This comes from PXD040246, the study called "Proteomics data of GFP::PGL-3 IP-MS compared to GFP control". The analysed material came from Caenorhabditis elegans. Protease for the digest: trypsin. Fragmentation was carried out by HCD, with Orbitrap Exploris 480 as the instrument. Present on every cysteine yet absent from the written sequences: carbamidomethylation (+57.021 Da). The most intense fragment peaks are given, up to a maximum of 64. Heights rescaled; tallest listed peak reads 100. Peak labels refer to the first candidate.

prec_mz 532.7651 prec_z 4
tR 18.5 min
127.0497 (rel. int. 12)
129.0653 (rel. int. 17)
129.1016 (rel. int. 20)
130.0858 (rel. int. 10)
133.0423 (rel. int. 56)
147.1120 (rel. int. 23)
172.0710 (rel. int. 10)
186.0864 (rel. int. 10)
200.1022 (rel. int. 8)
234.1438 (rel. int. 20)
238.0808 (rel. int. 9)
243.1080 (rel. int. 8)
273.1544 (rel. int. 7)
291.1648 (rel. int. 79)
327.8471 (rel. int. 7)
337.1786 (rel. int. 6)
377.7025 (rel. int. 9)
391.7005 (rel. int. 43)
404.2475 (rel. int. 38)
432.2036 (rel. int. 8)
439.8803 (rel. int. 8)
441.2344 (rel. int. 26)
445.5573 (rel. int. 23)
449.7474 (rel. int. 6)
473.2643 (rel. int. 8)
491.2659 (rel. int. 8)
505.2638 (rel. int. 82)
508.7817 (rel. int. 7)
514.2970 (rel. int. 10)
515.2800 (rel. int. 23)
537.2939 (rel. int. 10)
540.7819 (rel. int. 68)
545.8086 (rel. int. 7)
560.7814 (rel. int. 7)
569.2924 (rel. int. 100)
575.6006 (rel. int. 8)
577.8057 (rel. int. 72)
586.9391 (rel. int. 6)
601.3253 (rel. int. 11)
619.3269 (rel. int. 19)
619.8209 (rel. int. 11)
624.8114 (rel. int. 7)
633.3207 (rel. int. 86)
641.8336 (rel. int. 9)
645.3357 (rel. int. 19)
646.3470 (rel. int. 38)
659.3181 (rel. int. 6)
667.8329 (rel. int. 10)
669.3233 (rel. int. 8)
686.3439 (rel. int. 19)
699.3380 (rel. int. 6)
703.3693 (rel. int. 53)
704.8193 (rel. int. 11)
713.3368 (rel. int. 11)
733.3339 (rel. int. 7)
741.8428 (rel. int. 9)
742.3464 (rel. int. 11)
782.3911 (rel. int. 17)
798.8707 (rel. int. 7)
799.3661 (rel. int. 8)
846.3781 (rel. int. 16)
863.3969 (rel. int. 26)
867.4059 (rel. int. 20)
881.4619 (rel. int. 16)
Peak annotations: y1 +K 147.1120; y2 +S 234.1438; y3 +G 291.1648; y4 +I 404.2475; y6 +NQ 646.3470; y7 +G 703.3693; y8 +C 863.3969; y8++ 432.2036; y14++ 742.3464; b5 645.3357; b6 +H 782.3911; b6++ 391.7005; b7 +V 881.4619; b7++ 441.2344; b8++ +Q 505.2638; b8+++ 337.1786; b9++ +A 540.7819; b10++ +G 569.2924; b11++ +Q 633.3207; b12++ +C 713.3368; b13++ +G 741.8428; b14++ +N 798.8707; b15+++ +Q 575.6006; y1-H2O 129.1016; y1-NH3 130.0858; y3-H2O 273.1544; y5-H2O 514.2970; y5-NH3 515.2800; y7-NH3 686.3439; y8-NH3 846.3781; b10-NH3++ 560.7814; b11-NH3++ 624.8114; b12-NH3++ 704.8193; b13-NH3++ 733.3339; int(AG) 129.0653; int(GN) 172.0710; int(GQ) 186.0864; int(QA) 200.1022; int(NQ) 243.1080; imm(C(cam)) 133.0423; b14++ 13C 799.3661
Best candidate: M[Oxidation]REIVHVQAGQCGNQIGSK
Est. probability: 0.99
Molecular formula: C86H146N30O29S2 | Precursor mass error: -0.0 ppm | Matched intensity: 78% | Bond coverage: 14 of 18